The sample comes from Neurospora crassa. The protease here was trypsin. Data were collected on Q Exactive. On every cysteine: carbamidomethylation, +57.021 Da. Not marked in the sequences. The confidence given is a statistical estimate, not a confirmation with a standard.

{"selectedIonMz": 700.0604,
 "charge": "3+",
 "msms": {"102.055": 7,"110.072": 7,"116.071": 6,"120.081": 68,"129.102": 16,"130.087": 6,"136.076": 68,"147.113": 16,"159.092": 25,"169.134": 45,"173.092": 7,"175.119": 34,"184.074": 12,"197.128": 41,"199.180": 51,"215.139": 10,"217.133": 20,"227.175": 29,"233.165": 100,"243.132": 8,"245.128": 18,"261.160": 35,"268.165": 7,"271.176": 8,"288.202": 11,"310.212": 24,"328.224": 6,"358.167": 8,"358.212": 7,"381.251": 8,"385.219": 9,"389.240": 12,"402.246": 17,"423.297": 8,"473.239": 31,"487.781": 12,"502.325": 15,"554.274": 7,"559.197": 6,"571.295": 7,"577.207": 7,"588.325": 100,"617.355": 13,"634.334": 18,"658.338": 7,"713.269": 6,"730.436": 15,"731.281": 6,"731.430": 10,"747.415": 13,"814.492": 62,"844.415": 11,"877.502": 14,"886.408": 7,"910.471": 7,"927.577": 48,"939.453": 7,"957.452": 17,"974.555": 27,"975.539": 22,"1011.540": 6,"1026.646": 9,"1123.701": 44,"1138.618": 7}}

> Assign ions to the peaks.
* 175.12 = y1
* 288.20 = y2
* 402.25 = y3
* 588.33 = y4
* 814.49 = y6
* 927.58 = y7
* 1026.65 = y8
* 1123.70 = y9
* 227.18 = b2
* 328.22 = b3
* 271.18 = y2-NH3
* 385.22 = y3-NH3
* 571.30 = y4-NH3
* 310.21 = b3-H2O
* 381.25 = b4-H2O
* 886.41 = b9-H2O
* 957.45 = b10-H2O
* 199.18 = a2
* 268.17 = int APV
* 423.30 = int PVIL
* 159.09 = Imm-W

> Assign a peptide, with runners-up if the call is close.
LLTASSDDTAPVILLWNLR
How sure: 99%

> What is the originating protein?
Protein transport protein sec31 (sec31, Q873A1), residues 222 to 240.

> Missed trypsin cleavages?
It has none.